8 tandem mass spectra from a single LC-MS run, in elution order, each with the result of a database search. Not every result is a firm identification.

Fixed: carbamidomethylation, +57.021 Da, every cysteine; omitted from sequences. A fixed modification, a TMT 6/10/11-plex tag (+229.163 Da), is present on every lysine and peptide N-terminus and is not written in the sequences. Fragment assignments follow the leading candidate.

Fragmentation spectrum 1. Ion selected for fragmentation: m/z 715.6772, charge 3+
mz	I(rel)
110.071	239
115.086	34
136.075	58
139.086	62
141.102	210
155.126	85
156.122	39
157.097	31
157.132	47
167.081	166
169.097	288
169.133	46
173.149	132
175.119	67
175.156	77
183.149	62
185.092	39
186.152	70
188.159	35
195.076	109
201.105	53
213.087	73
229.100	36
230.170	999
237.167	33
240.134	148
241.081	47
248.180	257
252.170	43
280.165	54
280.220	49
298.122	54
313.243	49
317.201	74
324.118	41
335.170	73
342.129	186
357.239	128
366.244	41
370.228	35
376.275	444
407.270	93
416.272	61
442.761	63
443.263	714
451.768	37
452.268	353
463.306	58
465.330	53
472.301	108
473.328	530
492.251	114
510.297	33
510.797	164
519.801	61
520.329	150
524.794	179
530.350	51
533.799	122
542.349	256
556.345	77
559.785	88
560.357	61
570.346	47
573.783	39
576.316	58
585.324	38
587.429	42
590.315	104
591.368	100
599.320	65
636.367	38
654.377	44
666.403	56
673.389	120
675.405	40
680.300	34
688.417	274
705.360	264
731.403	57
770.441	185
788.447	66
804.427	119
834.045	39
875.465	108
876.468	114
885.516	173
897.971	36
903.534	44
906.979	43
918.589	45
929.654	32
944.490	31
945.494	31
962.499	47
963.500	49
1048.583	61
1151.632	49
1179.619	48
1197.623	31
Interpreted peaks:
376.275	y1
473.328	y2
237.167	y2++
587.429	b1
492.251	b5++
573.783	b6++
542.349	y3-H3PO4
673.389	y4-H3PO4
770.441	y5-H3PO4
357.239	b3-H3PO4++
885.516	b5-H3PO4
443.263	b5-H3PO4++
1048.583	b6-H3PO4
524.794	b6-H3PO4++
1179.619	b7-H3PO4
590.315	b7-H3PO4++
136.075	immonium Y
230.170	cleaved tag
First choice: KGS[+79.9663]GDYMPMS[+79.9663]PK
Assignment confidence: 99%

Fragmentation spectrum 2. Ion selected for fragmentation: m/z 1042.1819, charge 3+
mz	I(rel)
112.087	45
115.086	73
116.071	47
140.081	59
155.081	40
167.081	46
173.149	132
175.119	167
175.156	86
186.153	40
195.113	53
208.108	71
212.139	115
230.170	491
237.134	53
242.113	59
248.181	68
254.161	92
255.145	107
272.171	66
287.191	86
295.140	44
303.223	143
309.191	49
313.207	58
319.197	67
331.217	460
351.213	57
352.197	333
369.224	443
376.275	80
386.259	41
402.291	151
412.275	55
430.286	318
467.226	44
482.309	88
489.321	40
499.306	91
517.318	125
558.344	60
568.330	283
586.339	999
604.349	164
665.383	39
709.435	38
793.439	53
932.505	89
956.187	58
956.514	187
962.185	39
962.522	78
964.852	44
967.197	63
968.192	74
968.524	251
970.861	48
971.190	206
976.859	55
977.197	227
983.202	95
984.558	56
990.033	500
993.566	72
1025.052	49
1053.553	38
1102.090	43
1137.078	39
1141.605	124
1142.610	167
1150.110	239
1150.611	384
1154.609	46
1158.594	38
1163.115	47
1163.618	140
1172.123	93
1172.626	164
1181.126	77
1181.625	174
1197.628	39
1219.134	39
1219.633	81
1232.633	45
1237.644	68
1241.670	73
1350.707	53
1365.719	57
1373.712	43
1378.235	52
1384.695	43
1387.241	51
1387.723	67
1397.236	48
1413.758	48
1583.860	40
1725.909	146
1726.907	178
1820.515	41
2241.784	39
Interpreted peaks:
175.119	y1
272.171	y2
369.224	y3
482.309	y4
709.435	y6
1142.610	y11
1241.670	y12
1413.758	y14
1725.909	y18
990.033	y20++
331.217	b1
430.286	b2
517.318	b3
254.161	y2-H2O
255.145	y2-NH3
351.213	y3-H2O
352.197	y3-NH3
932.505	y19-H2O++
1172.123	y24-H3PO4++
412.275	b2-H2O
499.306	b3-H2O
586.339	b4-H3PO4
303.223	a1
402.291	a2
489.321	a3
155.081	int. PG
195.113	int. PP
242.113	int. PGS
112.087	immonium R-NH3
230.170	cleaved tag
1172.626	y24-H3PO4++ isotope
1726.907	y18 isotope
First choice: TVSS[+79.9663]PPTS[+79.9663]PRPGSAATVSASTSNIIPPR
Assignment confidence: 70%
Also possible: TVSSPPT[+79.9663]S[+79.9663]PRPGSAATVSASTSNIIPPR, probability 25%

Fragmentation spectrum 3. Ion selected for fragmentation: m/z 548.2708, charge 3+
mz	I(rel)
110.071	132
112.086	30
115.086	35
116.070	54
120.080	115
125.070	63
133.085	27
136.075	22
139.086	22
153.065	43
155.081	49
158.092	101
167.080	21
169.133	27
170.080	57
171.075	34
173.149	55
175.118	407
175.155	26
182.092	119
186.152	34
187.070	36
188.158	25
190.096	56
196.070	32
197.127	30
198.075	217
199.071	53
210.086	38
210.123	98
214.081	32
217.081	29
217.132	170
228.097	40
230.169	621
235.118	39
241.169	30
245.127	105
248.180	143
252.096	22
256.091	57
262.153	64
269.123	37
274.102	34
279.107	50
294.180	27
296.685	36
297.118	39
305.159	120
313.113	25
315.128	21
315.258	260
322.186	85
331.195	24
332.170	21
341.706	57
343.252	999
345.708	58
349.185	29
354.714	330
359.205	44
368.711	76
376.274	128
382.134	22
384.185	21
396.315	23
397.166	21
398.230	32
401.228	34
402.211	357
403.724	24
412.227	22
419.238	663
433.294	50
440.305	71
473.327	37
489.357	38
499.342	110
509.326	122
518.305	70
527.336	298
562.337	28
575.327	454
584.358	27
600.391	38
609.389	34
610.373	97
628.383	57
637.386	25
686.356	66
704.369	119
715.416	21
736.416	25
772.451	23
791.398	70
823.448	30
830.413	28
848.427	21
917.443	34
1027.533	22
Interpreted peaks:
175.118	y1
322.186	y2
419.238	y3
210.123	y3++
518.305	y4
575.327	y5
704.369	y6
791.398	y7
848.427	y8
343.252	b1
440.305	b2
527.336	b3
628.383	b4
158.092	y1-NH3
305.159	y2-NH3
401.228	y3-H2O
402.211	y3-NH3
686.356	y6-H2O
830.413	y8-H2O
917.443	y9-H3PO4
509.326	b3-H2O
610.373	b4-H2O
315.258	a1
499.342	a3
600.391	a4
169.133	int. VP-CO
187.070	int. EG
197.127	int. VP
199.071	int. SE-H2O
217.081	int. SE
217.132	int. PF-CO
245.127	int. PF
256.091	int. GSE-H2O
274.102	int. GSE
112.086	immonium R-NH3
120.080	immonium F
230.169	cleaved tag
First choice: LPSTS[+79.9663]GSEGVPFR
Assignment confidence: 75%
Also possible: LPSTSGS[+79.9663]EGVPFR, probability 20%

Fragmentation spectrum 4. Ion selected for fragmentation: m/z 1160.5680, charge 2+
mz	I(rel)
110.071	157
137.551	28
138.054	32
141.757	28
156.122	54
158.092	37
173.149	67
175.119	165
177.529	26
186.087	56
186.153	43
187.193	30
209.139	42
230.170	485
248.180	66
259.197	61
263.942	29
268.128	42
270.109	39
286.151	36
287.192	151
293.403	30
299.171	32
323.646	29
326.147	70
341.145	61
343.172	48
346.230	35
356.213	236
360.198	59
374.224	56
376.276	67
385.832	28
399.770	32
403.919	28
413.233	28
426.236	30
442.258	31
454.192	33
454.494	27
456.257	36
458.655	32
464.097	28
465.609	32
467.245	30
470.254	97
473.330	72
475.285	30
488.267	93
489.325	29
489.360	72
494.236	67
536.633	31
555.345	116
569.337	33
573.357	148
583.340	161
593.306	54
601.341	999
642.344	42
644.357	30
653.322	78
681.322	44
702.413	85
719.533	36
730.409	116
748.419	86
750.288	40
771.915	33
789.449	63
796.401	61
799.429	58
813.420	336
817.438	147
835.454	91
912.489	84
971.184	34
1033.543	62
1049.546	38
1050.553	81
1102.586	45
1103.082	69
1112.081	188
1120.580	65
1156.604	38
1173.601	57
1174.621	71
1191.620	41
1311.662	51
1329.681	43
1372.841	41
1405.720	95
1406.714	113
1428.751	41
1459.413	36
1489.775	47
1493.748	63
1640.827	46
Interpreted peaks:
175.119	y1
360.198	y3
601.341	y6
813.420	y8
912.489	y9
1049.546	y10
1120.580	y11
1405.720	y14
287.192	b1
454.192	b2
681.322	b5
158.092	y1-NH3
286.151	y2-NH3
343.172	y3-NH3
456.257	y4-NH3
796.401	y8-NH3
356.213	b2-H3PO4
413.233	b3-H3PO4
470.254	b4-H3PO4
583.340	b5-H3PO4
730.409	b6-H3PO4
817.438	b7-H3PO4
1173.601	b11-H3PO4
259.197	a1
653.322	a5
186.087	int. GQ
270.109	int. PDG
299.171	int. LGQ
341.145	int. PDGA
494.236	int. PSTAH
593.306	int. PSTAHV
110.071	immonium H
230.170	cleaved tag
1406.714	y14 isotope
First choice: GS[+79.9663]GGLFSPSTAHVPDGALGQR
Assignment confidence: 90%
Also possible: GSGGLFS[+79.9663]PSTAHVPDGALGQR, probability 10%

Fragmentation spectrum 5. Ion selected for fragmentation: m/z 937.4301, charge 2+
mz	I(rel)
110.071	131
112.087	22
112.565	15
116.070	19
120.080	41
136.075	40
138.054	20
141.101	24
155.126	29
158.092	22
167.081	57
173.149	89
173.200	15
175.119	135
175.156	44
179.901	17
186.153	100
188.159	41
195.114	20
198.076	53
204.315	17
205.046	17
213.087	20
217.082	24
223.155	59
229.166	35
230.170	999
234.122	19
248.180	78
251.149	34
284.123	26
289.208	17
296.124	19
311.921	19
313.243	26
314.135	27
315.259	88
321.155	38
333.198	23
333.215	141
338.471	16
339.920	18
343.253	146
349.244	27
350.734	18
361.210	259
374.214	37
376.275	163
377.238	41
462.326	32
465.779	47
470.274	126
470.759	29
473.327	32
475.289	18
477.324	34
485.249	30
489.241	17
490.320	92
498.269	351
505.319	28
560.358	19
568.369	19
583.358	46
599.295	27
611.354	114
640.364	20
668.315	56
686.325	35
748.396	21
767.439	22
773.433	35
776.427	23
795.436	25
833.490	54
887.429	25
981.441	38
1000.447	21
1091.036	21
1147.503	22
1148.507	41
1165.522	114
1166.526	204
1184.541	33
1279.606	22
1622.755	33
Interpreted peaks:
175.119	y1
485.249	y3
599.295	y4
686.325	y5
361.210	b1
498.269	b2
611.354	b3
795.436	b5
158.092	y1-NH3
321.155	y2-NH3
668.315	y5-H2O
981.441	y8-H3PO4
1165.522	y10-H3PO4
333.215	a1
470.274	a2
583.358	a3
767.439	a5
110.071	immonium H
112.087	immonium R-NH3
120.080	immonium F
136.075	immonium Y
230.170	cleaved tag
First choice: MHLPSPT[+79.9663]DSNFYR
Assignment confidence: 60%
Also possible: MHLPSPTDS[+79.9663]NFYR, probability 30%; MHLPS[+79.9663]PTDSNFYR, probability 10%

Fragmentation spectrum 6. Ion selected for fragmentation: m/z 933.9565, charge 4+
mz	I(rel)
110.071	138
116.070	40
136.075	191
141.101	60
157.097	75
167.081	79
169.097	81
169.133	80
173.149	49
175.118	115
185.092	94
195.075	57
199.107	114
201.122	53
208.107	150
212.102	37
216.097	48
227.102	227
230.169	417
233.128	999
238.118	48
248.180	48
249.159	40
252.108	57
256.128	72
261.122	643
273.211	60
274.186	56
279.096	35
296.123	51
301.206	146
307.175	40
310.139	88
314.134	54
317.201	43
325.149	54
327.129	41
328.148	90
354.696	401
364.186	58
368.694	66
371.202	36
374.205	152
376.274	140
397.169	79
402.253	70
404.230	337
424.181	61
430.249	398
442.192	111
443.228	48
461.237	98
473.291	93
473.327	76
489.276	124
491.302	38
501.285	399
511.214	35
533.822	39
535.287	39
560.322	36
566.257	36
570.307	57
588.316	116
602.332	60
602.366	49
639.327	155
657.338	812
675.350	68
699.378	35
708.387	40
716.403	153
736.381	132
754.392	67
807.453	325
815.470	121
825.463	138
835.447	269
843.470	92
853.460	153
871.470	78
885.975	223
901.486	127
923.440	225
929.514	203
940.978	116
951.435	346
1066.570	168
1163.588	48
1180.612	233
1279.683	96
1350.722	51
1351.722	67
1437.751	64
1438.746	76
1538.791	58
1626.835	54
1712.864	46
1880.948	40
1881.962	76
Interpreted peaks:
175.118	y1
274.186	y2
489.276	y4
602.366	y5
716.403	y6
815.470	y7
929.514	y8
1066.570	y9
1180.612	y10
1279.683	y11
1350.722	y12
1437.751	y13
1538.791	y14
1712.864	y16
1880.948	y18
940.978	y18++
301.206	b1
430.249	b2
501.285	b3
588.316	b4
951.435	b7
371.202	y3-NH3
699.378	y6-NH3
1163.588	y10-NH3
570.307	b4-H2O
657.338	b5-H3PO4
754.392	b6-H3PO4
853.460	b7-H3PO4
273.211	a1
402.253	a2
473.291	a3
560.322	a4
923.440	a7
238.118	int. PAS-H2O
256.128	int. PAS
296.123	int. SPE-H2O
310.139	int. PET-H2O
314.134	int. SPE
328.148	int. PET
364.186	int. YLS
374.205	int. PYL
442.192	int. PETN
461.237	int. PYLS
110.071	immonium H
136.075	immonium Y
230.169	cleaved tag
1351.722	y12 isotope
1438.746	y13 isotope
1881.962	y18 isotope
First choice: AEASS[+79.9663]PVPYLSPETNPASSTSAVNHNVNLTNVR
Assignment confidence: 90%
Also possible: AEASSPVPY[+79.9663]LSPETNPASSTSAVNHNVNLTNVR, probability 5%

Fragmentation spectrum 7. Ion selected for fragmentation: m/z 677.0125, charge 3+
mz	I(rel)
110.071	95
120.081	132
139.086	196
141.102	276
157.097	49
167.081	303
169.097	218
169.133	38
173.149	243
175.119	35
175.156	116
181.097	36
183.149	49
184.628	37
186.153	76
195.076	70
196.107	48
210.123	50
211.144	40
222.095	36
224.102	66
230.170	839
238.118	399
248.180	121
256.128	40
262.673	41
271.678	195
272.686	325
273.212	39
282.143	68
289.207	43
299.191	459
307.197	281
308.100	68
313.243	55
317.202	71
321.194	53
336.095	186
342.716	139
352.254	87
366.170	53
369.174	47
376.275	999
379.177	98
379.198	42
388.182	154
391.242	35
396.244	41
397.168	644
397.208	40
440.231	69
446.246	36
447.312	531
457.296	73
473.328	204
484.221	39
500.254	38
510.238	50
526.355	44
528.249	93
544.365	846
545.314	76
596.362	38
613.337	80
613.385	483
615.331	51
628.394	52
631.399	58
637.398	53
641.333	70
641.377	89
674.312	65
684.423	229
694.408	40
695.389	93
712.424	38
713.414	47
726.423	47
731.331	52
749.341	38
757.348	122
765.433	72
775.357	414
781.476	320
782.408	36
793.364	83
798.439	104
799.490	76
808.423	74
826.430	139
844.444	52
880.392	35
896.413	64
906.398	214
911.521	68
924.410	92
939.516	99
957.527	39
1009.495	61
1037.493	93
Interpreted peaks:
376.275	y1
447.312	y2
544.365	y3
272.686	y3++
782.408	y5
440.231	y6++
397.168	b1
793.364	b5
924.410	b6
1037.493	b7
526.355	y3-H2O
613.385	y4-H3PO4
307.197	y4-H3PO4++
684.423	y5-H3PO4
342.716	y5-H3PO4++
781.476	y6-H3PO4
391.242	y6-H3PO4++
808.423	y13-NH3++
396.244	b2-H3PO4
674.312	b4-H2O
695.389	b5-H3PO4
775.357	b5-H2O
826.430	b6-H3PO4
906.398	b6-H2O
939.516	b7-H3PO4
369.174	a1
896.413	a6
1009.495	a7
141.102	int. PA-CO
169.097	int. PA
183.149	int. LP-CO
211.144	int. LP
336.095	int. PAS[+79.9663]
397.208	int. PPTT
528.249	int. PPTTM
641.333	int. PPTTML
230.170	cleaved tag
First choice: S[+79.9663]PPTTMLLPAS[+79.9663]PAK
Assignment confidence: 95%

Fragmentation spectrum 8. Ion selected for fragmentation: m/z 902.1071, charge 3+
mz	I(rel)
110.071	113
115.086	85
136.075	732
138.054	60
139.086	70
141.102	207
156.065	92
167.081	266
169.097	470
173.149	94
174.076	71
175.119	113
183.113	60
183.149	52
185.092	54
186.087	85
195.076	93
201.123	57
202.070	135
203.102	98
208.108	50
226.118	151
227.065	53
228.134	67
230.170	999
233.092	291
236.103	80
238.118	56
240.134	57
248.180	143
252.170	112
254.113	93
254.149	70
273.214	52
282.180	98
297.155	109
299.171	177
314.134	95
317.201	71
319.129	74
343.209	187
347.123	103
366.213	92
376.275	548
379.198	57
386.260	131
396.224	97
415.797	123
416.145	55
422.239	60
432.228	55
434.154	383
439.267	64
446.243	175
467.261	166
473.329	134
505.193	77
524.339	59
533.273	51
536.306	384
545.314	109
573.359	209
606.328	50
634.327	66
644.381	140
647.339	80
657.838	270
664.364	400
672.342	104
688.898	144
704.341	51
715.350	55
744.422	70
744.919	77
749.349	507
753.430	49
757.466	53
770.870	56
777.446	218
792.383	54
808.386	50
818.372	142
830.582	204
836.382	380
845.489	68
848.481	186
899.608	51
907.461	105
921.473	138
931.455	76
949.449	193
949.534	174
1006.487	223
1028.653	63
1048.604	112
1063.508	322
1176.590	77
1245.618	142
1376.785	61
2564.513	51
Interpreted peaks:
376.275	y1
536.306	y2
664.364	y3
777.446	y4
848.481	y5
949.534	y6
1048.604	y7
317.201	b1
446.243	b2
533.273	b3
634.327	b4
749.349	b5
836.382	b6
1006.487	b8
1063.508	b9
1176.590	b10
647.339	y3-NH3
818.372	b6-H2O
931.455	b7-H2O
1245.618	b11-H3PO4
606.328	a4
808.386	a6
228.134	int. LGG
314.134	int. PSE
230.170	cleaved tag
First choice: SESTDSLGGLS[+79.9663]PSEVTAIQCK
Assignment confidence: 90%
Also possible: SESTDSLGGLSPS[+79.9663]EVTAIQCK, probability 10%

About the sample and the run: The analysed material came from Homo sapiens. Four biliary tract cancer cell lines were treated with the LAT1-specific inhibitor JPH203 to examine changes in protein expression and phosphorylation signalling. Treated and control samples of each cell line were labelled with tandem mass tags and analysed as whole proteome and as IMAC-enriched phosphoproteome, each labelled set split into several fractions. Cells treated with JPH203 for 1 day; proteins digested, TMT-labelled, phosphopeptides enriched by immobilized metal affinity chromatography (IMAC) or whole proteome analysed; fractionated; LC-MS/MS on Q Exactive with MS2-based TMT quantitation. Recorded for this sample: strain: HuCCT1; material: biliary tract cancer cells; extract: IMAC phosphopeptide enrichment. Proteolytic enzyme: trypsin. Instrument = Q Exactive.